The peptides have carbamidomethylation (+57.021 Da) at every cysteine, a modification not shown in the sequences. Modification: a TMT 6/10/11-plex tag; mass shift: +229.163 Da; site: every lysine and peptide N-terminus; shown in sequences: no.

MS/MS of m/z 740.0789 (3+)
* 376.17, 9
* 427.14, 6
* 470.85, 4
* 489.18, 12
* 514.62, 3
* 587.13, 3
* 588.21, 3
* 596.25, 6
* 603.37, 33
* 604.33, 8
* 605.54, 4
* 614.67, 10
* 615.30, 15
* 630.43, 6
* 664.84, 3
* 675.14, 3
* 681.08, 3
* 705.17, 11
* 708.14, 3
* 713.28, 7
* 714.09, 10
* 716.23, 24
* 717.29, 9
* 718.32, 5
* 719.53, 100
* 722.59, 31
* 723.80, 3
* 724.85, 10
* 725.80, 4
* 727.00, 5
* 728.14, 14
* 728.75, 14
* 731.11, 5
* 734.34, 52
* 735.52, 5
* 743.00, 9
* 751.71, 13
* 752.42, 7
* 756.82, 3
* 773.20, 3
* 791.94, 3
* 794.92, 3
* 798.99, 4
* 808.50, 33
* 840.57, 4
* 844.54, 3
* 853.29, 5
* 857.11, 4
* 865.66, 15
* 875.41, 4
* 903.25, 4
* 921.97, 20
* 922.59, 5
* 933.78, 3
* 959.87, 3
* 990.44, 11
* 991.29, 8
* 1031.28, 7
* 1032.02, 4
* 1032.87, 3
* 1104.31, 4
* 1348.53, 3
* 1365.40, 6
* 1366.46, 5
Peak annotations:
| m/z | ion |
|---|---|
| 376.17 | y(1) |
| 489.18 | y(2) |
| 603.37 | y(3) |
| 716.23 | y(4) |
| 470.85 | y(6)^2+ |
| 615.30 | y(9)^2+ |
| 728.75 | y(11)^2+ |
| 875.41 | b(6) |
| 990.44 | b(7) |
| 751.71 | b(12)^2+ |
| 808.50 | b(13)^2+ |
| 865.66 | b(14)^2+ |
| 921.97 | b(15)^2+ |
| 743.00 | b(12)-H2O^2+ |
| 734.34 | p-H2O^3+ |
| 604.33 | y(3) isotope |
| 717.29 | y(4) isotope |
| 991.29 | b(7) isotope |
Proposed peptide: ALNFSLDNSSSHLNLK
Reliability: very high
PTMs: only the fixed ones | Monoisotopic mass: 2217.2159 Da | Explained intensity: 46% | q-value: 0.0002 | Protein: FSD1-like protein (Fsd1l, Q8BYN5) | Position in protein: 267-282 | Measured neutral mass: 2217.215 Da

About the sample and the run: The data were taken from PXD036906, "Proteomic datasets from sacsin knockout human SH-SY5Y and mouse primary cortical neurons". Source species: Mus musculus. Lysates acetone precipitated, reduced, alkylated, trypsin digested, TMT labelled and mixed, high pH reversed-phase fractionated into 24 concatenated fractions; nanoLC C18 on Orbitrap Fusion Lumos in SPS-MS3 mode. The digestion used trypsin. Peptide fragmentation: CID. The fragment scans are low resolution (about ±0.5 m/z).